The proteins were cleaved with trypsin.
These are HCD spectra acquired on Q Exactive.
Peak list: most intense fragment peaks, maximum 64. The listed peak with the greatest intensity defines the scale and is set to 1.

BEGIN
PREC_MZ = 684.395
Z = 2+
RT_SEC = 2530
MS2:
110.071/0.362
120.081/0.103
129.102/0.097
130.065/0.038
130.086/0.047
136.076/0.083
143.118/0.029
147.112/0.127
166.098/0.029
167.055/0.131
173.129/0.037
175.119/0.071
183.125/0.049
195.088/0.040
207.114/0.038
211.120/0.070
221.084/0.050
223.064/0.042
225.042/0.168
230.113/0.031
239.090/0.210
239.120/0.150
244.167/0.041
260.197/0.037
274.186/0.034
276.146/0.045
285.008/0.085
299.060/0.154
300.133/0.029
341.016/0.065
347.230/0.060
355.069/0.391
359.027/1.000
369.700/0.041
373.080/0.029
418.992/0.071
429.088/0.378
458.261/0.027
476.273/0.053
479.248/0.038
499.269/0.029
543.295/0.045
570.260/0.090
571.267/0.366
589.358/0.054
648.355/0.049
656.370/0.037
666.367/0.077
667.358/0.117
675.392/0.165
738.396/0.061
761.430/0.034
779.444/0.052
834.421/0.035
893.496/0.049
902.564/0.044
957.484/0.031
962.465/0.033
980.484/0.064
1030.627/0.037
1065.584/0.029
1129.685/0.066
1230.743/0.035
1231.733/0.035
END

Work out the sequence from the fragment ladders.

The precursor m/z of 684.395 at charge 2+ translates to a neutral mass of 1366.775 Da.

The y ladder begins at 19.018 (water plus a proton) and is read from the C-terminus:
y1 147.112: +128.094 = K
y2 260.197: +113.085 = L/I
y3 347.230: +87.033 = S
y4 476.273: +129.043 = E
y5 589.358: +113.085 = L/I
y ion 902.564: +313.206 = a stretch of undetermined residues
y ion 1030.627: +128.063 = Q
y ion 1129.685: +99.058 = V
y ion 1230.743: +101.058 = T
Beyond the last y ion, up to the whole peptide (MH+): 137.04 = H

Here is the b series, read from the N-terminus and starting from a proton (1.007):
b ion 666.367: +665.360 = a stretch of undetermined residues
b ion 779.444: +113.077 = L/I

Joining the ladders at b 666.367 and y 902.564: 200.14 = a stretch of undetermined residues

Partial sequence: HTVQ<200.14>LLESLK. L stands for leucine or isoleucine, which have the same mass.

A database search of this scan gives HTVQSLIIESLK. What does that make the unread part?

SL weighs 200.116, for the gap of 200.14.
The whole peptide comes to 1366.782 Da, against 1366.775 measured.

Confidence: strong
Identified fragments: H immonium 110.071, y_1-H2O+ 129.102, y_1-NH3+ 130.086, y_1+ 147.112, a_2+ 211.120, y_2+ 260.197, y_3+ 347.230, y_4-H2O+ 458.261, y_4+ 476.273, y_5+ 589.358, b_6-H2O+ 648.355, b_6+ 666.367, precursor-H2O++ 675.392, b_7-H2O+ 761.430, b_7+ 779.444, y_8+ 902.564, y_9+ 1030.627, y_10+ 1129.685, y_11+ 1230.743